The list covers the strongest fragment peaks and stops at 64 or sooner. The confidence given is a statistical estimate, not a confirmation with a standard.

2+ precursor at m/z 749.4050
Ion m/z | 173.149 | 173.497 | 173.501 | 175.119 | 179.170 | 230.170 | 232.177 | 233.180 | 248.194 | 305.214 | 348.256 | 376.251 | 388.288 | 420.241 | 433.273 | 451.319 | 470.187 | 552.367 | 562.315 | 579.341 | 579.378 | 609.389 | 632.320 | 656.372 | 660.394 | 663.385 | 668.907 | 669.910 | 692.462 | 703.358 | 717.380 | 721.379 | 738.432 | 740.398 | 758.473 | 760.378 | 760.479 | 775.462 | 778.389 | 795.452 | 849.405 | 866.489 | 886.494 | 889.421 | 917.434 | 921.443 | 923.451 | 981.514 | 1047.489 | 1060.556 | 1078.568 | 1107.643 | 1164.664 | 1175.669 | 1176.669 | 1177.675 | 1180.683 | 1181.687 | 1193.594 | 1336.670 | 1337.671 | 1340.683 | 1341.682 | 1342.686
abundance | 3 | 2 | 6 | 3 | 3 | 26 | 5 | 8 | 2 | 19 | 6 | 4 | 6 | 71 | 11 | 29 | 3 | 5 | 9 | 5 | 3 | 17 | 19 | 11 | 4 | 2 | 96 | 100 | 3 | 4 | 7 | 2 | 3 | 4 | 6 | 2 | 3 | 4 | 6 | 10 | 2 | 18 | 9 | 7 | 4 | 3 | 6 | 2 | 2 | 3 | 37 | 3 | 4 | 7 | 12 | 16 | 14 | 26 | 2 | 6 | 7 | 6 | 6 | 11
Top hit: (tmtpro)-DPDAGEGTK(tmtpro)
Estimated confidence: confident
Chemical formula: C51[13C]14H106N12[15N]4O23 | Monoisotopic mass: 1496.7968 Da | Precursor mass error: -0.9 ppm | Cleavages seen: 8 of 8 | Protein: Dmx-like 2 (Dmxl2, F1M3W5) | Organism: Rattus norvegicus | Residues the ladder does not order: none
Assigned peaks: 451.319 -> y(1), 552.367 -> y(2), 609.389 -> y(3), 738.432 -> y(4), 795.452 -> y(5), 866.489 -> y(6), 981.514 -> y(7), 1078.568 -> y(8), 420.241 -> b(1), 632.320 -> b(3), 703.358 -> b(4), 760.378 -> b(5), 889.421 -> b(6), 1047.489 -> b(8), 1060.556 -> y(8)-H2O, 740.398 -> precursor-H2O++, 470.187 -> internal-PDAGE, 305.214 -> whole tag

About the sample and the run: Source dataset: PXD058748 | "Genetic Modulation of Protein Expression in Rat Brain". The material is from Rattus norvegicus. The sample: material: whole brain. Protease used: trypsin. Instrument used: Orbitrap Fusion. Fragmentation used: HCD.